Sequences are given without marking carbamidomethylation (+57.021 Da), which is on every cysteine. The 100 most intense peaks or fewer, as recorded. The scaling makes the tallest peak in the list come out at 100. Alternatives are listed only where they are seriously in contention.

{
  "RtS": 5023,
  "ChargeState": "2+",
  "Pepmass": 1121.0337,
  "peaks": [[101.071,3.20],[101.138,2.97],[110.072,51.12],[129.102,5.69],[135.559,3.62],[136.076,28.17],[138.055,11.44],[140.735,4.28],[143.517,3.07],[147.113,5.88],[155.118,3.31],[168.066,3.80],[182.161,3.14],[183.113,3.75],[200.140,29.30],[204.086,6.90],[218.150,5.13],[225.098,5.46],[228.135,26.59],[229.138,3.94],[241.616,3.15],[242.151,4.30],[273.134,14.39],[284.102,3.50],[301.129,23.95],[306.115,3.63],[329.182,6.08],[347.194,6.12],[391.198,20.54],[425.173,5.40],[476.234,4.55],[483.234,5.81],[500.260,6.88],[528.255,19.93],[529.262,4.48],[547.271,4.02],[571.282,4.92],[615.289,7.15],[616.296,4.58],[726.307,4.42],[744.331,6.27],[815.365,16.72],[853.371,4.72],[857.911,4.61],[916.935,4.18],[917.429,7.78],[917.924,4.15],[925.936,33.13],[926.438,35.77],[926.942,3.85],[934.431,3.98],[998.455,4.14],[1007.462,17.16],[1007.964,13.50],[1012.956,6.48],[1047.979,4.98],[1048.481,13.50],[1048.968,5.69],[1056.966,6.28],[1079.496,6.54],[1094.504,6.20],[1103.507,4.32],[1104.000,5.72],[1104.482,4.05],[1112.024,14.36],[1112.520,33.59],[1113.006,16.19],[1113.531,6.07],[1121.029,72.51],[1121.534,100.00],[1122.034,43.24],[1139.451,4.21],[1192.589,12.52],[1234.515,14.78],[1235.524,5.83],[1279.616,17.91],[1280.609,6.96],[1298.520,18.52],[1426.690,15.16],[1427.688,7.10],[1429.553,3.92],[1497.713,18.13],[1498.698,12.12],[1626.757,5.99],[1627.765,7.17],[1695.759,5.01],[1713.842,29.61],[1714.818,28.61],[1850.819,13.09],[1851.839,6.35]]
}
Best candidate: NLYHSEAFSINFRDAEEAK (prob. 0.99)
Modified residues: none
Elemental formula: C99H145N27O33
Theoretical neutral mass: 2240.0498 Da
Bonds covered: 14 of 18
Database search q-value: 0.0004
Taxon: Bos taurus
Measured neutral mass: 2240.053 Da
What each peak is: 110.072 is immonium H | 129.102 is y1-H2O | 136.076 is immonium Y | 147.113 is y1 | 200.140 is a2 | 218.150 is y2 | 225.098 is internal HS | 228.135 is b2 | 229.138 is b2 isotope | 273.134 is internal YH-CO | 301.129 is internal YH | 329.182 is y3-H2O | 347.194 is y3 | 391.198 is b3 | 476.234 is y4 | 500.260 is a4 | 528.255 is b4 | 529.262 is b4 isotope | 547.271 is y5 | 615.289 is b5 | 616.296 is b5 isotope | 726.307 is b6-H2O | 744.331 is b6 | 815.365 is b7 | 916.935 is y16-H2O++ | 917.429 is y16-NH3++ | 917.924 is y16-NH3++ isotope | 925.936 is y16++ | 926.438 is y16++ isotope | 926.942 is y16++ 2nd isotope | 998.455 is y17-H2O++ | 1007.462 is y17++ | 1007.964 is y17++ isotope | 1047.979 is b18++ | 1079.496 is y9 | 1112.024 is precursor-H2O++ | 1112.520 is precursor-NH3++ | 1121.029 is precursor++ | 1121.534 is precursor++ isotope | 1122.034 is precursor++ 2nd isotope | 1192.589 is y10 | 1279.616 is y11 | 1280.609 is y11 isotope | 1426.690 is y12 | 1427.688 is y12 isotope | 1497.713 is y13 | 1626.757 is y14 | 1627.765 is y14 isotope

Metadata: Organisms in this study: Homo sapiens and Mus musculus. Sample conditions: material: exosomes from cell culture supernatant; extract: sequential ultracentrifugation, tryptic digest. The peptides result from digestion with trypsin. Fragmentation: HCD.